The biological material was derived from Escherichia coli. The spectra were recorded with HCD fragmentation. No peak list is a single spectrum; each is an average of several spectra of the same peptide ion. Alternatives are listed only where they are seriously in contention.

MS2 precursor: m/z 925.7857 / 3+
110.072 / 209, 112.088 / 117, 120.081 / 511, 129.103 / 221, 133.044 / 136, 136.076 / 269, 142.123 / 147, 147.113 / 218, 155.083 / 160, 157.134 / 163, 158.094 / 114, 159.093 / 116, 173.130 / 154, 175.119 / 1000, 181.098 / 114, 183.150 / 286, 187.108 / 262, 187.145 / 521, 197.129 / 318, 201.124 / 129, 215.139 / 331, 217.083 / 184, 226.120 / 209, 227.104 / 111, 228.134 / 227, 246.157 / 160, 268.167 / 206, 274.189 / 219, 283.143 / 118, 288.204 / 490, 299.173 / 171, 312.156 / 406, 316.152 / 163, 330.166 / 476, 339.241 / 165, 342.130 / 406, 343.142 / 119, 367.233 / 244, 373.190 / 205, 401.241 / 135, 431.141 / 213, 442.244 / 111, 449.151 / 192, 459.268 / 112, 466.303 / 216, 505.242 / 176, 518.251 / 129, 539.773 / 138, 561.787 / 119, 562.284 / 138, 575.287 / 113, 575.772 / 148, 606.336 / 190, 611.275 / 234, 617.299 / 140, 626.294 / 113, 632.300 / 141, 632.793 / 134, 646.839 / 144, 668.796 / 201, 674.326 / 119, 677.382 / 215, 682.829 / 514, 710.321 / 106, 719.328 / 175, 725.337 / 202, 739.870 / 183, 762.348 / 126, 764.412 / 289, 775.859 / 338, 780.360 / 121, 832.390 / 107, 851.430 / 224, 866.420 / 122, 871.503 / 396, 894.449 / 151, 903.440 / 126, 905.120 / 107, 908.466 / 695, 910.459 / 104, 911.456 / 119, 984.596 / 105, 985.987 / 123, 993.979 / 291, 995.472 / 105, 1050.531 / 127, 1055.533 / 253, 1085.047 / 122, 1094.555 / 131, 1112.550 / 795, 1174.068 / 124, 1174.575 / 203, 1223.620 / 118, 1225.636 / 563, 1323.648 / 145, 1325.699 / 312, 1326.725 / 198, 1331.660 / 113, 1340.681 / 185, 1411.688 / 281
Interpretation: ITDVC[Carbamidomethyl]SLPLLVDADIGFGSSAFNVAR, carrying a potassium ion in place of a proton (+37.956 Da) at an undetermined site, very high
Ion assignments: 175.12 y1+; 246.16 y2+; 459.27 y4+; 606.34 y5+; 677.38 y6+; 764.41 y7+; 851.43 y8+; 908.47 y9+; 1055.53 y10+; 1112.55 y11+; 1225.64 y12+; 1340.68 y13+; 1411.69 y14+; 832.39 y16++; 993.98 y19++; 1050.53 y20++; 1174.07 y22++; 1223.62 y23++; 1331.66 y25++; 215.14 b2+; 330.17 b3+; 158.09 y1-NH3+; 442.24 y4-NH3+; 1323.65 y13-NH3+; 1085.05 y21-H2O++; 197.13 b2-H2O+; 312.16 b3-H2O+; 187.15 a2+; 173.13 int. SL-CO; 201.12 int. SL; 217.08 int. TD; 316.15 int. TDV; 112.09 immonium R-NH3; 120.08 immonium F; 133.04 immonium C(cam); 1174.58 y22++ M+1